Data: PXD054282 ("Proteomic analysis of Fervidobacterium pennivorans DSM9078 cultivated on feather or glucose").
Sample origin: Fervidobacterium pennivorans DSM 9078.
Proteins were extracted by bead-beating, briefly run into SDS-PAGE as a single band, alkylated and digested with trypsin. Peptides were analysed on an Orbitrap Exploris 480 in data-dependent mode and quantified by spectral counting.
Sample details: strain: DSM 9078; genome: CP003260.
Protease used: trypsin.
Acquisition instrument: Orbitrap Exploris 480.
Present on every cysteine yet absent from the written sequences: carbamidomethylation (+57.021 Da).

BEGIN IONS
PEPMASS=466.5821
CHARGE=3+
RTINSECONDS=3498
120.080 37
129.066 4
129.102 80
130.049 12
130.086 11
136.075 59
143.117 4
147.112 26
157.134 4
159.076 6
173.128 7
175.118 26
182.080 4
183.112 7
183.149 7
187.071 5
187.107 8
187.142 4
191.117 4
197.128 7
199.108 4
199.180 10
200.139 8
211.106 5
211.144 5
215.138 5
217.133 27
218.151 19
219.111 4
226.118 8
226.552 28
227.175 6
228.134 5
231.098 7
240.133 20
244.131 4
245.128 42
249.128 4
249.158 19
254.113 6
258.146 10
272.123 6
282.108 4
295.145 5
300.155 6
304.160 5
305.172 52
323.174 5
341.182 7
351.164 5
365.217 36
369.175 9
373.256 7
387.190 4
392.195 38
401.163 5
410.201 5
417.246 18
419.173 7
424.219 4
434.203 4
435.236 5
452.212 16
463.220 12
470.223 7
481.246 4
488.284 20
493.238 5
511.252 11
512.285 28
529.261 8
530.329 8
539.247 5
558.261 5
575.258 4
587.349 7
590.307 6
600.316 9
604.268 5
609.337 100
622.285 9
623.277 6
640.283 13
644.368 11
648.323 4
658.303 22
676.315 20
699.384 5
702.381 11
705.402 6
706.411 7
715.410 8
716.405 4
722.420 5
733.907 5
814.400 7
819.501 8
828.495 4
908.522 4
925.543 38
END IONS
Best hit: EKTSTEIPFFAK
Estimated confidence: high, 99%
Mods: none | Molecular formula: C65H100N14O20 | Calculated mass: 1396.7238 Da | Share of listed intensity explained: 43% | Backbone bonds with an ion: 7 of 11 | Neutral mass: 1396.724 Da | Termini: one end was not made by the enzyme
Assigned peaks: 147.112 = y1+ +K, 218.151 = y2+ +A, 365.217 = y3+ +F, 183.112 = y3++, 512.285 = y4+ +F, 609.337 = y5+ +P, 305.172 = y5++, 722.420 = y6+ +I, 258.146 = b2+ +EK, 676.315 = b6+, 129.102 = y1-H2O+, 130.086 = y1-NH3+, 200.139 = y2-H2O+, 240.133 = b2-H2O+, 341.182 = b3-H2O+, 529.261 = b5-H2O+, 658.303 = b6-H2O+, 648.323 = a6+, 392.195 = internal PFF, 419.173 = internal TSTE, 120.080 = F immonium